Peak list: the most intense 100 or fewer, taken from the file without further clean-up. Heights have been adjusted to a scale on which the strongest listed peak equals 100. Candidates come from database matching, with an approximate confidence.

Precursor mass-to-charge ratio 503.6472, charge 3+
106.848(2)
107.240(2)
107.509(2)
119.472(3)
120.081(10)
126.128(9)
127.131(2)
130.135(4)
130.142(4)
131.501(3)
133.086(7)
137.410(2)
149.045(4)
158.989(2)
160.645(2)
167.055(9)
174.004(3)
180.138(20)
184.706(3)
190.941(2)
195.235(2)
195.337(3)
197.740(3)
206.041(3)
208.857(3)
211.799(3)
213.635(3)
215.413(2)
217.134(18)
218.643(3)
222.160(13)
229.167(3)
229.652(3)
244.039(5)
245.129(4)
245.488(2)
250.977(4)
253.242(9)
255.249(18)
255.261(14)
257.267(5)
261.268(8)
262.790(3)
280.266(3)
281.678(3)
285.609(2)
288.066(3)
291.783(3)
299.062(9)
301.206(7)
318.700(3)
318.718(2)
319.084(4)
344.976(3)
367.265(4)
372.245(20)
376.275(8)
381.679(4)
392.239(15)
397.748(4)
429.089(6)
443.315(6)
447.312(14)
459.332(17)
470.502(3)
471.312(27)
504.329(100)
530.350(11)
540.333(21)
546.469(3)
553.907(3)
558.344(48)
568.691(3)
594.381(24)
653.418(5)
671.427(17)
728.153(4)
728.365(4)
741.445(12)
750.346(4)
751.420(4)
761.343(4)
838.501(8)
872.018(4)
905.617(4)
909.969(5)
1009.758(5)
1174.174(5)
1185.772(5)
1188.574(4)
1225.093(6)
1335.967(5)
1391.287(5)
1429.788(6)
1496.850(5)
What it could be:
1. [TMT6plex]-AAVSIPFFAK[TMT6plex], probability 99%
Monoisotopic mass: 1507.9168 Da
Precursor mass error: +1.9 ppm
Backbone bonds with an ion: 9 of 9
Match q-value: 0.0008
From protein: Dihydropyrimidine dehydrogenase [NADP(+)] (A0A3Q2ED11)
Location: 700-709
Species: Cyprinodon variegatus
Stretches of unproven order: none
Fragment assignments:
y_1	376.28
y_2	447.31
y_3	594.38
y_4	741.45
y_5	838.50
b_1	301.21
b_2	372.25
b_3	471.31
b_4	558.34
b_5	671.43
b_4-H2O	540.33
b_5-H2O	653.42
a_3	443.32
a_4	530.35
imm. F	120.08
tag reporter	126.13
tag reporter	127.13
tag reporter	130.14
tag reporter	130.14

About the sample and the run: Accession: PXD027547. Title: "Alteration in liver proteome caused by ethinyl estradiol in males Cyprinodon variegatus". Organism(s): Cyprinodon variegatus. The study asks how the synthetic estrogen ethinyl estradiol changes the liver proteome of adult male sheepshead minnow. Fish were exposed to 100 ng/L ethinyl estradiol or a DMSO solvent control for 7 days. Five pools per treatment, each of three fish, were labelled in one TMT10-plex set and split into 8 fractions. Sample conditions: run type: fraction series; material: liver; sex: male; TMT mix: 5 ethinyl estradiol 100 ng/L pools and 5 solvent control (DMSO) pools; time: 7 days exposure. Cleavage enzyme: trypsin. Acquisition instrument: LTQ Orbitrap Elite.